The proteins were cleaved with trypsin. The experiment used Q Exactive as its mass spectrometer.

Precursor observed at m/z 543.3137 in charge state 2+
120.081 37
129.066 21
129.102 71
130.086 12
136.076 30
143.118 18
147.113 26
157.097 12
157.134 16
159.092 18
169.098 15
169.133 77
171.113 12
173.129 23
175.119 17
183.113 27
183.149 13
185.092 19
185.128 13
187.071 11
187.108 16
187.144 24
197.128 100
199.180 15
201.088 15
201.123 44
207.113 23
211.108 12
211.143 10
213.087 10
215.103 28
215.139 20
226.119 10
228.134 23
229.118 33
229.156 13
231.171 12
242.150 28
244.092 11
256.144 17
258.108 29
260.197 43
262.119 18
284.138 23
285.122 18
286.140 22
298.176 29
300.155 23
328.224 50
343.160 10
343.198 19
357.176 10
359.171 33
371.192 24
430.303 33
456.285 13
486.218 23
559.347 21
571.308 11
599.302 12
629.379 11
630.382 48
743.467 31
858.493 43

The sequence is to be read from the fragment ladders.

Precursor (2+) at m/z 543.3137: neutral mass 1084.613 Da.

y ions: C-terminus first, starting mass water plus a proton (19.018):
y1 147.113: +128.095 = K
y2 260.197: +113.084 = L/I
y4 430.303: +170.106 = a gap that could be A + V, or G + L/I
y5 559.347: +129.044 = E
y6 630.382: +71.035 = A
y7 743.467: +113.085 = L/I
y8 858.493: +115.026 = D
The last y ion falls 227.13 short of MH+, which corresponds to a gap that could be A + R, or L/I + N, or Q + V

With a proton (1.007) as the starting point, the b ladder from the N-terminus reads:
b(n) 129.066: +128.059 = a gap that could be Q, or A + G
b(n) 228.134: +99.068 = V
b(n) 343.160: +115.026 = D

These singly charged ions give only part of the sequence: <gap 128.059>VDLAE<gap 170.106>LK. Leu and Ile weigh the same, so both are written L.

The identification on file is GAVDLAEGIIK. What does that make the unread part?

GA weighs 128.059, for the gap of 128.059.
GI weighs 170.106, for the gap of 170.106.
The peptide's calculated mass is 1084.613 Da.

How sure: 99%
Annotated peaks: 129.10 [y(1)-H2O], 630.38 [y(6)], 858.49 [y(8)], 260.20 [y(2)], 430.30 [y(4)], 743.47 [y(7)], 258.11 [internal AEG], 147.11 [y(1)], 371.19 [internal LAEG], 300.16 [internal DLA], 228.13 [b(3)], 286.14 [internal AVD], 129.07 [b(2)], 559.35 [y(5)], 130.09 [y(1)-NH3], 343.16 [b(4)]